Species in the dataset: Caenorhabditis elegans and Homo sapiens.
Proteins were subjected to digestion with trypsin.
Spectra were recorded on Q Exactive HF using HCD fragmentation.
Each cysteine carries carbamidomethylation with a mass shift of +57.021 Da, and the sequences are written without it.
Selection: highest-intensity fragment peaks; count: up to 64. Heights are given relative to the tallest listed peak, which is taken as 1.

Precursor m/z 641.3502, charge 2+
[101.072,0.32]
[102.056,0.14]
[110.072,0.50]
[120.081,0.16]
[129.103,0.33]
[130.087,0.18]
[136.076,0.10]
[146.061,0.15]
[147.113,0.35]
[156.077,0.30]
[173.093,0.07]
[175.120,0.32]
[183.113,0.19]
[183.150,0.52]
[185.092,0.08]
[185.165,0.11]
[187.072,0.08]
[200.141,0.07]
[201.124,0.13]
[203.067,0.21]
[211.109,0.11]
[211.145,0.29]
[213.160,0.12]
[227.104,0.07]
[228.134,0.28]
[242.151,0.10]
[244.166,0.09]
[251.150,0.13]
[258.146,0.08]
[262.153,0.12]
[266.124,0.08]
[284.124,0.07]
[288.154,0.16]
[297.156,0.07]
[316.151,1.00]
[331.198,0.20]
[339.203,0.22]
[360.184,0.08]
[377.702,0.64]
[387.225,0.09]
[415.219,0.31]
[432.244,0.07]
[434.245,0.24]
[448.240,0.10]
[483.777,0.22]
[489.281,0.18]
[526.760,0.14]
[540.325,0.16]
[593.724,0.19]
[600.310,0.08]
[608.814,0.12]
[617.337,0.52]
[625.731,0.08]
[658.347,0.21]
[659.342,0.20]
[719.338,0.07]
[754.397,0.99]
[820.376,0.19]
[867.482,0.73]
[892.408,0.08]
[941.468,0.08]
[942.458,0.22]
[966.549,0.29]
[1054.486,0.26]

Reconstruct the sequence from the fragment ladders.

The precursor's neutral mass is 1280.686 Da, given m/z 641.3502 and charge 2+.

y series read C-terminus first; origin at water plus a proton (19.018):
y1 175.120: +156.102 = R
y2 262.153: +87.033 = S
y4 489.281: +227.128 = a gap that may be A + R, or L/I + N, or Q + V (this step gives no order)
y5 617.337: +128.056 = Q
y6 754.397: +137.060 = H
y7 867.482: +113.085 = L/I
y8 966.549: +99.067 = V
End of the y ladder to MH+: 315.14 = an unread stretch

The b ladder begins at 1.007 (a proton) and is read from the N-terminus:
b2 203.067: +202.060 = a gap that may be A + M, or D + S (this step gives no order)
b3 316.151: +113.084 = L/I
b4 415.219: +99.068 = V

The steps fix [gap 202.060]LVLHQ[gap 227.128]SR, where a mass stands for residues that they leave open. I and L are not distinguished.

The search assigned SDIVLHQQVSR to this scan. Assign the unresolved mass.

SD accounts for the 202.060 gap (calc. 202.059).
QV accounts for the 227.128 gap (calc. 227.127).
Calculated mass 1280.684 Da; observed 1280.686 Da.

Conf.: confident, 99%
Identified fragments: 175.120: y1 | 262.153: y2 | 489.281: y4 | 617.337: y5 | 754.397: y6 | 377.702: y6 2+ | 867.482: y7 | 434.245: y7 2+ | 966.549: y8 | 483.777: y8 2+ | 540.325: y9 2+ | 203.067: b2 | 316.151: b3 | 415.219: b4 | 600.310: y5-NH3 | 288.154: a3 | 387.225: a4 | 185.165: int IV-CO | 200.141: int QV-CO | 213.160: int IV | 228.134: int QV | 251.150: int LH | 266.124: int HQ | 101.072: immonium Q | 110.072: immonium H